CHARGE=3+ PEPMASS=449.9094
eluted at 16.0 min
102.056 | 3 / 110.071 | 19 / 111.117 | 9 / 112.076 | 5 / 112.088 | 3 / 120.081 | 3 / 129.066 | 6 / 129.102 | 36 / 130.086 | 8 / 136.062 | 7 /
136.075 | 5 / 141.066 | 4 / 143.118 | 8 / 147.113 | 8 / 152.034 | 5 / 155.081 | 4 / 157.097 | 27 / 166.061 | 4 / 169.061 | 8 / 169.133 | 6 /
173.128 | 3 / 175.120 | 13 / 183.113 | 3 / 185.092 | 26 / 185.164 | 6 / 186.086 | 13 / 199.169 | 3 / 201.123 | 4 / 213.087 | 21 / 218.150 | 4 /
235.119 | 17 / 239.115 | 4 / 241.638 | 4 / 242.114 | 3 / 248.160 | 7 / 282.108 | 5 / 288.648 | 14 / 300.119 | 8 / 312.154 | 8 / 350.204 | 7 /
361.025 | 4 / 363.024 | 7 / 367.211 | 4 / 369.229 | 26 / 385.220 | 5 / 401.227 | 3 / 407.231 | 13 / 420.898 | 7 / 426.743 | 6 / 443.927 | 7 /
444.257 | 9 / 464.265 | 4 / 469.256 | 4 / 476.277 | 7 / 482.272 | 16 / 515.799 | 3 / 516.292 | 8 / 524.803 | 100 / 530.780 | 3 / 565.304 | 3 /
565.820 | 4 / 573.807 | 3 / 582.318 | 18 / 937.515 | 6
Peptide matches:
1. SPDPVDIHVGRR [0.99]
Chemical formula: C57H94N20O18 | Theoretical neutral mass: 1346.7055 Da | Error: +0.6 ppm | Intensity explained: 51% | Cleavages seen: 7 of 11 | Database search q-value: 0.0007 | Protein match: HipB-family transcriptional regulator (CCNA_02755, A0A0H3CBD7) | Location: 6-17 | Species: Caulobacter vibrioides
Marked peaks:
ion	m/z
y9²⁺	524.803
a2	157.097
b2	185.092
y6²⁺	369.229
internal-PD	213.087
H immonium	110.071
y10²⁺	582.318
y1	175.120
b3	300.119
internal-DPV	312.154
y9-NH3²⁺	516.292
y11³⁺	420.898
y9³⁺	350.204
y8²⁺	476.277
y7²⁺	426.743
b3-H2O	282.108
R-NH3 immonium	112.088
y9-H2O²⁺	515.799
y10-NH3²⁺	573.807

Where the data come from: Source organism: Caulobacter vibrioides NA1000. Recorded for this sample: strain: NA1000; material: cells; genotype: wild type; time: exponential phase; medium: PYE; extract: SCX fraction, IMAC phosphopeptide enrichment. Enzyme: trypsin. Measured on Q Exactive (HCD).